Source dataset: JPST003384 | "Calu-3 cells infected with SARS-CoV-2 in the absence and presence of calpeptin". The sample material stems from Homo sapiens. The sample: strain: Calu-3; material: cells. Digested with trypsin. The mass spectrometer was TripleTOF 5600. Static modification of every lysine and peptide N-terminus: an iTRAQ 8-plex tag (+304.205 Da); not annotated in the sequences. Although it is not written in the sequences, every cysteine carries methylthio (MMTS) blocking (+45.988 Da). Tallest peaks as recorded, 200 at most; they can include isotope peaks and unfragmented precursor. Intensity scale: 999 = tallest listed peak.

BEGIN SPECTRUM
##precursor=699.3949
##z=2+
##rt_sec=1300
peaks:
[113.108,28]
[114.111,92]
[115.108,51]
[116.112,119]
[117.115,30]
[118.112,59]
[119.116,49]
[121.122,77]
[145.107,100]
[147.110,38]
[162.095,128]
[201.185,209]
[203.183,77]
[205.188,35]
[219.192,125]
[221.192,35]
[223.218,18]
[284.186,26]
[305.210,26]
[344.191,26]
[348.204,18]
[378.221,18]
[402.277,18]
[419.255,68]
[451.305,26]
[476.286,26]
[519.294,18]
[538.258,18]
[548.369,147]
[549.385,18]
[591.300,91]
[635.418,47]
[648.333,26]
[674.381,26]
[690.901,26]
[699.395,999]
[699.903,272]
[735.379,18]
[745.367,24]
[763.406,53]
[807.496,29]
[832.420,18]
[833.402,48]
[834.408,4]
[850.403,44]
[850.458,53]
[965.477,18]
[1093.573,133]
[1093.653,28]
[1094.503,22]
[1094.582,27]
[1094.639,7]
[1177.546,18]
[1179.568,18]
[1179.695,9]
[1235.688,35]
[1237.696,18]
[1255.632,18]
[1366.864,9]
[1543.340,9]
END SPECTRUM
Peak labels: 699.395: p^2 | 699.903: p^2 iso1 | 548.369: y2 | 116.112: tag reporter | 114.111: tag reporter | 591.300: b3 | 121.122: tag reporter | 419.255: b1 | 118.112: tag reporter | 115.108: tag reporter | 119.116: tag reporter | 833.402: b6-17 | 850.403: b6 | 117.115: tag reporter | 807.496: y5 | 113.108: tag reporter | 305.210: tag ion | 476.286: b2 | 745.367: b5-18 | 832.420: b6-18 | 834.408: b6-17 iso1
Top hit: NGDTASPK
Probability correct: 90%
PTMs: only the fixed ones
Formula: C45[13C]14H100N16[15N]2O20
Explained intensity: 59%
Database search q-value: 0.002
Order not fixed by the main ion series: T4-S6, P7-K8